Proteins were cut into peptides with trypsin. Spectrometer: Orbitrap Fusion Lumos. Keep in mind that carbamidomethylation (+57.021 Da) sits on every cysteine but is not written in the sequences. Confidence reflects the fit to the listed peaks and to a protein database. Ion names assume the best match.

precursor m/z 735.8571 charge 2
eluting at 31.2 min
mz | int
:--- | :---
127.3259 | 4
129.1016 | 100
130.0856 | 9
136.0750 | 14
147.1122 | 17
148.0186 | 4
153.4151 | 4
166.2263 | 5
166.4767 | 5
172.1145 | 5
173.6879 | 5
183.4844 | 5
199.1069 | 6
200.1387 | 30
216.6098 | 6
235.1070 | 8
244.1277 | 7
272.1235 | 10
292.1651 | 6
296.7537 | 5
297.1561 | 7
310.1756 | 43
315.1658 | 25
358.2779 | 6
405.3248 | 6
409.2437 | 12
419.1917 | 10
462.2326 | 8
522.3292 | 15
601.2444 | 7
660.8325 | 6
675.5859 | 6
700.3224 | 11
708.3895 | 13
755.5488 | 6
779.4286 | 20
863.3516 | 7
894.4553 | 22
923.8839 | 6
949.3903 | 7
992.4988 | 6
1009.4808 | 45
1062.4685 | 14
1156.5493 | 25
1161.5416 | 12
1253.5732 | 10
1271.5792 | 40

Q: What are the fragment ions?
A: 147.1122 is y1; 310.1756 is y2; 409.2437 is y3; 522.3292 is y4; 708.3895 is y6; 779.4286 is y7; 894.4553 is y8; 1009.4808 is y9; 1156.5493 is y10; 1271.5792 is y11; 200.1387 is b2; 315.1658 is b3; 462.2326 is b4; 949.3903 is b9; 1062.4685 is b10; 1161.5416 is b11; 129.1016 is y1-H2O; 130.0856 is y1-NH3; 292.1651 is y2-H2O; 1253.5732 is y11-H2O; 297.1561 is b3-H2O; 244.1277 is int KD; 136.0750 is Y immonium

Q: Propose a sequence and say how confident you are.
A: AKDFN[Deamidated]DAGELVYK - confident

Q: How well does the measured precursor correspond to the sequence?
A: By calculation the m/z is 735.8592, which means an error of -2.8 ppm.

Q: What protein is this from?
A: DNA-directed RNA polymerase subunit beta' (rpoC, A5FIJ4), residues 578 to 590.

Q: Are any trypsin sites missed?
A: 1 in total, after K2.